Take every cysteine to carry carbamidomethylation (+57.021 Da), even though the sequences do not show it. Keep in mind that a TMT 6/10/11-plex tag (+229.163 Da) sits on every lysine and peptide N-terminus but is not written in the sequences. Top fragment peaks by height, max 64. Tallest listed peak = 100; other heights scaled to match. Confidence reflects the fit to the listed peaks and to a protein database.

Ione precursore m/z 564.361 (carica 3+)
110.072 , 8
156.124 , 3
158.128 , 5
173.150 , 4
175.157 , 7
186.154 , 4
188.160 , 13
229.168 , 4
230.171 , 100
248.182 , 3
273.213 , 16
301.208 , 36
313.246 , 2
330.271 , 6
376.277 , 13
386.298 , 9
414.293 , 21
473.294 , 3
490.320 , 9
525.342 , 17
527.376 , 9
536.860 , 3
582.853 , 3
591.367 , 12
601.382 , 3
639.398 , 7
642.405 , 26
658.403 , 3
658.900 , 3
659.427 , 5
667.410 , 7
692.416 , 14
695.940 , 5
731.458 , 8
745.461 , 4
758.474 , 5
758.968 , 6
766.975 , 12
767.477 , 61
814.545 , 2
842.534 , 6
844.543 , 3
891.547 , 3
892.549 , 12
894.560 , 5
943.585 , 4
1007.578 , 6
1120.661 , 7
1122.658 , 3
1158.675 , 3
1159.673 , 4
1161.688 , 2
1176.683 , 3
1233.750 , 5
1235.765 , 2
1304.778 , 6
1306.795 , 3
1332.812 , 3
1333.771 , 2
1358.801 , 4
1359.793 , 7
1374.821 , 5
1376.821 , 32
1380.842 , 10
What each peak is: 376.277 y1; 490.320 y2; 591.367 y3; 692.416 y4; 525.342 y5^2; 582.853 y6^2; 639.398 y7^2; 695.940 y8^2; 301.208 b1; 414.293 b2; 527.376 b3; 642.405 b4; 601.382 b7^2; 658.403 b8^2; 473.294 y2-NH3; 273.213 a1; 386.298 a2; 230.171 intact tag; 658.900 b8^2 13C
Leading candidate: AILDKTTNK
Posterior probability: 99%
Theoretical neutral mass: 1690.0598 Da
Intensity explained: 50%
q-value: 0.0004
From protein: RNA-binding motif, single-stranded-interacting protein 2 (Rbms2, Q8VC70)
Position in protein: 89-97
Measured neutral mass: 1690.061 Da

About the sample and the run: The sample material stems from Mus musculus. Peptides were generated by digestion with trypsin. Acquisition: HCD on LTQ Orbitrap Elite.